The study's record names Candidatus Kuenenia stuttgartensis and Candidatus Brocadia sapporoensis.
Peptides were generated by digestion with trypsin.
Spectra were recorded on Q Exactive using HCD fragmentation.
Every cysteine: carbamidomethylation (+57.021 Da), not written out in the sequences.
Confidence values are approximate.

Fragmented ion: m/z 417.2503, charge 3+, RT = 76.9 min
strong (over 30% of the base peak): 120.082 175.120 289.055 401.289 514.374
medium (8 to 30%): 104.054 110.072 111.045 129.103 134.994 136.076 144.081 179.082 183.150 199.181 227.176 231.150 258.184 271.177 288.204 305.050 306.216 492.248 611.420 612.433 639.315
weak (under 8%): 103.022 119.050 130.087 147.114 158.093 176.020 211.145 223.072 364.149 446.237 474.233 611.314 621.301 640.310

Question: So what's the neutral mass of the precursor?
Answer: M = (m/z − 1.00728) × 3 = 1248.729 Da.

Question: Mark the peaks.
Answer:
ion	m/z
y_1	175.12
y_2	288.20
y_3	401.29
y_4	514.37
y_5^2+	306.22
b_4	492.25
b_5	639.32
y_1-NH3	158.09
y_2-NH3	271.18
b_4-H2O	474.23
b_5-H2O	621.30
internal PL-CO	183.15
internal LL-CO	199.18
internal PL	211.15
internal LL	227.18
internal FTD	364.15
immonium F	120.08

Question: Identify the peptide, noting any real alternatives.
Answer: KFTDFPLLIR [0.99]